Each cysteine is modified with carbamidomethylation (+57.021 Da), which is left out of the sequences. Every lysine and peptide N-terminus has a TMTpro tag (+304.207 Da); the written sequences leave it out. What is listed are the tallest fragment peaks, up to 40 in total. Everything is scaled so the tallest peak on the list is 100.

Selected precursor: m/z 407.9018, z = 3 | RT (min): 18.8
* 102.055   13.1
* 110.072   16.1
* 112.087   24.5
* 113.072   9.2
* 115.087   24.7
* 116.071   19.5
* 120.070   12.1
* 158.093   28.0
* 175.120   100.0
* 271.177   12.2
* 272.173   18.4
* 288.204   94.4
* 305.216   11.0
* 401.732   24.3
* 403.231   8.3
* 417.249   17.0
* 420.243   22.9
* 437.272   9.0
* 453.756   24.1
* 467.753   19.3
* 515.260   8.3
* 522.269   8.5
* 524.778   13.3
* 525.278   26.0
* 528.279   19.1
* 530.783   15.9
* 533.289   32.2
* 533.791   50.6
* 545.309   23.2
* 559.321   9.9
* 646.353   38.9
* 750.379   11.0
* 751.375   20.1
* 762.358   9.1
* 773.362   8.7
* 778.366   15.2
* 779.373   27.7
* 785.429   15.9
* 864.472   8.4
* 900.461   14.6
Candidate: DRTQELR
Probability: 99%
PTMs: only the fixed ones
Chemical formula: C44[13C]7H89N15[15N]2O17
Monoisotopic mass: 1220.6798 Da
Backbone bonds with an ion: 6 of 6
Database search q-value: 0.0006
Residues whose order the peaks leave open: none
Peak assignments: 102.055 [imm(E)], 112.087 [imm(R-NH3)], 158.093 [y1-NH3], 175.120 [y1], 271.177 [y2-NH3], 288.204 [y2], 305.216 [intact tag], 401.732 [y6²⁺], 403.231 [b4²⁺], 417.249 [y3], 420.243 [b1], 467.753 [b5²⁺], 515.260 [internal-RTQE], 528.279 [y4-NH3], 545.309 [y4], 559.321 [b2-NH3], 646.353 [y5], 785.429 [y6-NH3]

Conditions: Sample origin: Mus musculus. Sample conditions: material: medial prefrontal cortex. Digestion was done with trypsin. Data were collected on Orbitrap Fusion Lumos.